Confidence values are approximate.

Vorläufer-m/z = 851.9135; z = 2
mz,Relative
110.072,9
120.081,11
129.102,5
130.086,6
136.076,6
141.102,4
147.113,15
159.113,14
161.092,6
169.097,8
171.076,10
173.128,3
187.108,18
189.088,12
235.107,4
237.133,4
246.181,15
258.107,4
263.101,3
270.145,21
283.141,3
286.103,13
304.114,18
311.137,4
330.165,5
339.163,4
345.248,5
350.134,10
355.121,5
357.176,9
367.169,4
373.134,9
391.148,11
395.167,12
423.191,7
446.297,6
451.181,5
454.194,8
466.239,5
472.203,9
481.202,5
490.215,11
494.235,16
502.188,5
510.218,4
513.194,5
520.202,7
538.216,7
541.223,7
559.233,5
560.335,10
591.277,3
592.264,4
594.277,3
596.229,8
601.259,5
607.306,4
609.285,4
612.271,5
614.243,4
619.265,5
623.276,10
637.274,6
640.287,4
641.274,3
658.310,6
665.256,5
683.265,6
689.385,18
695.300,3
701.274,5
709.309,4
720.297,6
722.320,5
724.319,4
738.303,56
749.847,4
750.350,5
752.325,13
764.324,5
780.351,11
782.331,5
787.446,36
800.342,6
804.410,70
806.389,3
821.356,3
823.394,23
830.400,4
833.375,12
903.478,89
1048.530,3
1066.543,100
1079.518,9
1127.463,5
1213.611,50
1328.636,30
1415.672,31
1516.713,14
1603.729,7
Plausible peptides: {"VSTSDFYVDENTVVK": 0.99}
Calculated mass: 1701.8097 Da; Matched intensity: 62%; Cleavages seen: 13 of 14; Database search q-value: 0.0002; From protein: Serpin family A member 4 (Serpina4, A0ABK0LIE8); Position in protein: 255-269; Species: Rattus norvegicus; Order not shown by the fragments: V1-S2
Labelled peaks: 120.081 is imm F, 129.102 is y1-H2O, 130.086 is y1-NH3, 136.076 is imm Y, 147.113 is y1, 159.113 is a2, 161.092 is ST-CO internal, 169.097 is b2-H2O, 171.076 is ST-H2O internal, 187.108 is b2, 189.088 is ST internal, 235.107 is DF-CO internal, 246.181 is y2, 263.101 is DF internal, 270.145 is b3-H2O, 283.141 is FY-CO internal, 286.103 is TSD-H2O internal, 304.114 is TSD internal, 311.137 is FY internal, 345.248 is y3, 350.134 is SDF internal, 357.176 is b4-H2O, 391.148 is STSD internal, 446.297 is y4, 451.181 is TSDF internal, 472.203 is b5-H2O, 490.215 is b5, 513.194 is SDFY internal, 560.335 is y5, 607.306 is y10^2, 619.265 is b6-H2O, 689.385 is y6, 749.847 is y13-H2O^2, 750.350 is y13-NH3^2, 782.331 is b7-H2O, 800.342 is b7, 804.410 is y7, 903.478 is y8, 1048.530 is y9-H2O, 1066.543 is y9, 1213.611 is y10, 1328.636 is y11, 1415.672 is y12, 1516.713 is y13

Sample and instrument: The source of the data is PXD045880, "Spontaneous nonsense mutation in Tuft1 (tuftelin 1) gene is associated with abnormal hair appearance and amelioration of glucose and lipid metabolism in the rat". The sample was sourced from Rattus norvegicus. Recorded for this sample: strain: BXH6 recombinant inbred; material: liver; genotype: wild type. The peptides come from proteins digested with trypsin. Mass spectrometer Orbitrap Exploris 480, fragmentation HCD.